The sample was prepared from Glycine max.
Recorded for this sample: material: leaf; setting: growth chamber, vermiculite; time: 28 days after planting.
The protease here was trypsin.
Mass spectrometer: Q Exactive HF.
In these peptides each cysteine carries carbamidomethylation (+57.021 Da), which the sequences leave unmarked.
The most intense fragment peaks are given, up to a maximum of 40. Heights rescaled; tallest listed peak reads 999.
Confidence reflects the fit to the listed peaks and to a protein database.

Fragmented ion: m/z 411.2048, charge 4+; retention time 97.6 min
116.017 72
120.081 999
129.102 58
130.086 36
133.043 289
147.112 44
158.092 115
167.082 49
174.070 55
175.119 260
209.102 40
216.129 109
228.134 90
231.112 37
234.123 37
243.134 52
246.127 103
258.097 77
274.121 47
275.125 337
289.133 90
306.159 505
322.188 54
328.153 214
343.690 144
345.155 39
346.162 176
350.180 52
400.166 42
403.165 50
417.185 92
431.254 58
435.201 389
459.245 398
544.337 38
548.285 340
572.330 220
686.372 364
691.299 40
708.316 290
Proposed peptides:
1. HHAILNFTCLEMR (prob. 0.99)
PTMs: only the fixed ones
Share of listed intensity explained: 87%
Cleavages seen: 10 of 12
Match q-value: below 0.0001
Measured neutral mass: 1640.790 Da
Residues whose order the peaks leave open: F7-T8
Marked peaks: immonium F 120.081 | immonium C(cam) 133.043 | y_1-NH3 158.092 | y_1 175.119 | y_3-H2O(2+) 209.102 | LN internal 228.134 | LE internal 243.134 | CL-CO internal 246.127 | CL internal 274.121 | b_2 275.125 | y_2-NH3 289.133 | y_2 306.159 | HAI internal 322.188 | b_3-H2O 328.153 | b_6(2+) 343.690 | b_3 346.162 | CLE internal 403.165 | a_4 431.254 | y_3 435.201 | b_4 459.245 | a_5 544.337 | y_4 548.285 | b_5 572.330 | b_6 686.372 | y_5 708.316